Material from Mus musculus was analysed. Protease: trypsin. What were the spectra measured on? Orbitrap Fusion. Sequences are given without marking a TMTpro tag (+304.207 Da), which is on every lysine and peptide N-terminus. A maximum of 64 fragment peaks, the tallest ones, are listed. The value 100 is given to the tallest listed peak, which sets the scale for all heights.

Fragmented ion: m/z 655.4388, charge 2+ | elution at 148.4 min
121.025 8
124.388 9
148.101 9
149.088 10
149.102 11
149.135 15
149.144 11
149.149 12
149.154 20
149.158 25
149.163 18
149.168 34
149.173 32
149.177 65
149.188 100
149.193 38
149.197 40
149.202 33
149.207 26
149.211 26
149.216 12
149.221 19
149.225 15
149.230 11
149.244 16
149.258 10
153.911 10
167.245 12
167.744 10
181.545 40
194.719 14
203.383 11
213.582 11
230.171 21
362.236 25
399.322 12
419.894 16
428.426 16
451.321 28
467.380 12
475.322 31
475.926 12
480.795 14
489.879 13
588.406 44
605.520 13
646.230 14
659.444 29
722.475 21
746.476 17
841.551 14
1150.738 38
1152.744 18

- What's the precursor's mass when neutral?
  From (m/z − 1.00728) × 2 we get 1308.863 Da.

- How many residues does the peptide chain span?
  A total of 7 residues.

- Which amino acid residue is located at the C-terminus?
  Residue: lysine (K).

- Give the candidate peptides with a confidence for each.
  GLLASIK [probable]

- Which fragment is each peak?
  {"b(1)": 362.236, "y(1)": 451.321, "b(2)": 475.322, "b(3)": 588.406, "b(4)": 659.444, "y(4)": 722.475, "b(5)": 746.476, "b(6)-H2O": 841.551}

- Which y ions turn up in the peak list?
  y1 and y4.

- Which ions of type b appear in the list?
  b1, b2, b3, b4 and b5.

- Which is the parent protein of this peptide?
  Poly(A) RNA polymerase, mitochondrial (Mtpap, Q9D0D3), residues 559 to 565.

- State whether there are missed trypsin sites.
  Missed sites: 0.